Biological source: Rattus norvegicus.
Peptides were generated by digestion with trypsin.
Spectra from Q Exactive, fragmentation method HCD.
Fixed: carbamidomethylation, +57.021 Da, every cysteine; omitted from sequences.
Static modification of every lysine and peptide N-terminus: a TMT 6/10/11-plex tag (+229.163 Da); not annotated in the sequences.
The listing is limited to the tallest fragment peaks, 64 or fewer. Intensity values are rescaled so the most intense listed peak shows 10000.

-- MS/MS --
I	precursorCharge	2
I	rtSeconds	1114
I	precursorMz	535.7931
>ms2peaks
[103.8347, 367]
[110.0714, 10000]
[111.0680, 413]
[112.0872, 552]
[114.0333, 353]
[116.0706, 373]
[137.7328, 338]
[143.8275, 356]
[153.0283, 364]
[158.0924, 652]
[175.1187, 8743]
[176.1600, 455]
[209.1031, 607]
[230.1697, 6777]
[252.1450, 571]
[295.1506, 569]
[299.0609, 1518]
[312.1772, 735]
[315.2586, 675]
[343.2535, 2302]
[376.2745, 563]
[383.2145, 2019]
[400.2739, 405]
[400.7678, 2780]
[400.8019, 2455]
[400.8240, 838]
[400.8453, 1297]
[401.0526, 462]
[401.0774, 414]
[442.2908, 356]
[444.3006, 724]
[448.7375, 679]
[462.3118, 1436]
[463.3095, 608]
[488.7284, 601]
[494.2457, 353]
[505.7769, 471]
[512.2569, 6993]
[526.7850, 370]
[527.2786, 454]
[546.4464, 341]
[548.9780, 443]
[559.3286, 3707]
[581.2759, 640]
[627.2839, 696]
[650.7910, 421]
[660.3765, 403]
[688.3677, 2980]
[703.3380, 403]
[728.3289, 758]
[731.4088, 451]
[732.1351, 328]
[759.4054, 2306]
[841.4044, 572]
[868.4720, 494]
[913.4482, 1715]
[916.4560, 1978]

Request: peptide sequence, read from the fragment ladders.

Charge 2+ and m/z 535.7931 put the neutral mass of the precursor at 1069.572 Da.

From the C-terminus, the y series, with water plus one proton (19.018) as its origin:
y1 175.1187: +156.1009 = R
y2 312.1772: +137.0585 = H
y3 383.2145: +71.0373 = A
y4 512.2569: +129.0424 = E
y5 627.2839: +115.0270 = maybe D
y6 728.3289: +101.0450 = T
Last y -> MH+ (whole peptide): 342.25 = L/I with the terminal +229.16

Series: b; read from: N-terminus; start: a proton (1.007):
b1 343.2535: +342.2462 = L/I with the terminal +229.16
b2 444.3006: +101.0471 = T
b3 559.3286: +115.0280 = maybe D
b4 688.3677: +129.0391 = E
b5 759.4054: +71.0377 = A
Step from the final b ion to the whole peptide (MH+ - H2O): 293.16 = a gap that could be H + R

Combined: LT<115.0280>EAHR. These steps give only the mass of each gap. L = Leu or Ile.

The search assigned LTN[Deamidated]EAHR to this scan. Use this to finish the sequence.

N[Deamidated] accounts for the 115.0280 gap (calc. 115.027).
Total: 1069.572 Da calculated, 1069.572 Da from the precursor.

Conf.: secure, 99%
Marked peaks: 175.1187 y1+ | 312.1772 y2+ | 383.2145 y3+ | 512.2569 y4+ | 627.2839 y5+ | 728.3289 y6+ | 343.2535 b1+ | 444.3006 b2+ | 559.3286 b3+ | 688.3677 b4+ | 759.4054 b5+ | 448.7375 b6++ | 158.0924 y1-NH3+ | 295.1506 y2-NH3+ | 494.2457 y4-H2O+ | 315.2586 a1+ | 660.3765 a4+ | 731.4088 a5+ | 526.7850 prec-H2O++ | 527.2786 prec-NH3++ | 209.1031 internal AH | 110.0714 imm(H) | 112.0872 imm(R-NH3) | 230.1697 tag ion